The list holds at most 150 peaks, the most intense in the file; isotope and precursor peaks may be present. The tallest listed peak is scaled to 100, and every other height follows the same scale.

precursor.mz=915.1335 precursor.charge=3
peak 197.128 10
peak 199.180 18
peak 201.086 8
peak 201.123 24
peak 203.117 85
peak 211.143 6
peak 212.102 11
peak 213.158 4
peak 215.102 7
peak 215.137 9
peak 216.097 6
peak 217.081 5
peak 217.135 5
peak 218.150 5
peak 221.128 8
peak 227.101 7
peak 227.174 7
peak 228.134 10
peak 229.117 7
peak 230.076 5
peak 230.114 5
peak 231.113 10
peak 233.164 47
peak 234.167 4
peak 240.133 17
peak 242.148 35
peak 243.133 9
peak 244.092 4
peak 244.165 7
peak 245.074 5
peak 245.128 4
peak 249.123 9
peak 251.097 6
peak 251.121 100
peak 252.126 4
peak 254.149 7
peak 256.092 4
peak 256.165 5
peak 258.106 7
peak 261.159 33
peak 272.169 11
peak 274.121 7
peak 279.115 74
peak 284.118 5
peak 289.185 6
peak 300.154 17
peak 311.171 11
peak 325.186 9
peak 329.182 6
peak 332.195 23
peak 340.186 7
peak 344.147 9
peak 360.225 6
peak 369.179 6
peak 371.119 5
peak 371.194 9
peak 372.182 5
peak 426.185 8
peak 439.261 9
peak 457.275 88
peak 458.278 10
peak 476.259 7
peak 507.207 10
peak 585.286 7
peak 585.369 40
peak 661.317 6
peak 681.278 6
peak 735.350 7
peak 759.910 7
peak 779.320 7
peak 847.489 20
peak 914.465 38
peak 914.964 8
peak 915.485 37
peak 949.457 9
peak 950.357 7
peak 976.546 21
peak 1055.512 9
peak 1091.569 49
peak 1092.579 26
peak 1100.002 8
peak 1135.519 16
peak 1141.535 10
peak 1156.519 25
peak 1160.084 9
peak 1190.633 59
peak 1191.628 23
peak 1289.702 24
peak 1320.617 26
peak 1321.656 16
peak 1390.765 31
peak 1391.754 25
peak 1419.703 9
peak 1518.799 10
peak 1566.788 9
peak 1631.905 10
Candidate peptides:
1) FMFTNGDLGELQTVVDEYVKPAAAK	90%
Modifications: none | Formula: C124H191N29O39S | Monoisotopic mass: 2742.3575 Da | Mass error: +7.7 ppm | Intensity explained: 56% | Bond coverage: 15 of 24 | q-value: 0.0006 | Taxon: Phaeocystis antarctica | Measured neutral mass: 2742.379 Da | Specificity: one end was not made by the enzyme
Peak annotations:
- y2, 218.150
- y3, 289.185
- y4, 360.225
- y5, 457.275
- y6, 585.369
- y8, 847.489
- y9, 976.546
- y10, 1091.569
- y11, 1190.633
- y12, 1289.702
- y13, 1390.765
- y14, 1518.799
- y14^2+, 759.910
- y15, 1631.905
- b2, 279.115
- b3, 426.185
- y2-17, 201.123
- b6-17, 681.278
- b20-17^2+, 1135.519
- a2, 251.121
- int(QT-18), 212.102
- int(VD), 215.102
- int(EL-28), 215.137
- int(TN), 216.097
- int(DE-28), 217.081
- int(FT-28), 221.128
- int(DL), 229.117
- int(QT), 230.114
- int(FT-18), 231.113
- int(PAA), 240.133
- int(LQ), 242.148
- int(EL), 243.133
- int(DE), 245.074
- int(FT), 249.123
- int(LGE), 300.154
- int(PAAA), 311.171
- int(QTV), 329.182
- int(ELQ), 371.194
- int(VDEY), 507.207
- a2 iso1, 252.126
- y5 iso1, 458.278
- y10 iso1, 1092.579
- y11 iso1, 1191.628

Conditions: Sample origin: Phaeocystis antarctica. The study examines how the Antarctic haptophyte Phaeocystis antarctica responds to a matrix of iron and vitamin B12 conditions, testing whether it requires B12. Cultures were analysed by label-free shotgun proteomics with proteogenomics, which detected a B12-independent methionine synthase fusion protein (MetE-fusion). The proteins underwent trypsin digestion. Recorded on Q Exactive.